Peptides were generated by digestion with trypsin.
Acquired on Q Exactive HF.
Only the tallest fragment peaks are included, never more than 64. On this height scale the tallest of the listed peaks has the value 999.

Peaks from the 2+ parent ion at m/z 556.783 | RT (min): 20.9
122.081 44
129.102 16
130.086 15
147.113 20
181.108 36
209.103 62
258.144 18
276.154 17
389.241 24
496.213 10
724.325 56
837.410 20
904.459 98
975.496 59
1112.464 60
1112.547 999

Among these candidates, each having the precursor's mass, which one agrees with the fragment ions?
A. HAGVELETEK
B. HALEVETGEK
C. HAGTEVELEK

C, HAGTEVELEK. The matched b and y ions number 6 for A, 6 for B and 9 for C.

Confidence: 0.99
Identified fragments: [(147.11, "y1 +K"), (276.15, "y2 +E"), (389.24, "y3 +L"), (904.46, "y8"), (975.50, "y9 +A"), (209.10, "b2 +HA"), (496.21, "b5 +GTE"), (724.33, "b7 +VE"), (837.41, "b8 +L"), (129.10, "y1-H2O"), (130.09, "y1-NH3"), (258.14, "y2-H2O"), (181.11, "a2")]